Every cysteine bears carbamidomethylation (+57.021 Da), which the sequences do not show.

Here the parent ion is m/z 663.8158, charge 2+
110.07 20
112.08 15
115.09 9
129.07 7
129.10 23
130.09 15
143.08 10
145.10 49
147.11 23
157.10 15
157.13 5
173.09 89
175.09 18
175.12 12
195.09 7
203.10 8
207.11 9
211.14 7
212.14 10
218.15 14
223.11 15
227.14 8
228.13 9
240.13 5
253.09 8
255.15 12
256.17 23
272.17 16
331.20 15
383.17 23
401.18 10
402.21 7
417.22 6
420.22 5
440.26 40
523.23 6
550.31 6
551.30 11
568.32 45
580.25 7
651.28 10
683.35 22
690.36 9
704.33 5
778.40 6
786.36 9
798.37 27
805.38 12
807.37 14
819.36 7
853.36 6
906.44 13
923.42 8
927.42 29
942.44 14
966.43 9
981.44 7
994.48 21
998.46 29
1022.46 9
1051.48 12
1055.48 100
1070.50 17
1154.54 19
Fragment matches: 175.12 y1, 272.17 y2, 440.26 y4, 568.32 y5, 683.35 y6, 798.37 y7, 927.42 y8, 998.46 y9, 1154.54 y11, 173.09 b2, 255.15 y2-NH3, 551.30 y5-NH3, 145.10 a2, 129.07 internal-GA, 129.10 internal-VG-CO, 157.10 internal-VG, 228.13 internal-AVG
Putative IDs:
- TAVGAEDDQPAPR - 99%
Modified residues: none
Elemental formula: C54H87N17O22
Mass error: -3.1 ppm
Intensity explained: 43%
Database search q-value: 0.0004
Measured neutral mass: 1325.617 Da

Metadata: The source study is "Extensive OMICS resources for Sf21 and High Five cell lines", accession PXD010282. Species in the dataset: Spodoptera frugiperda and Trichoplusia ni. Sample details: strain: Sf21; material: cells; extract: tryptic peptides, high pH reversed-phase prefractionated; method: MaxQuant Andromeda peak list, HCD FTMS. Proteolytic enzyme: trypsin. Fragments with a clear isotope pattern were recalculated as singly charged ions.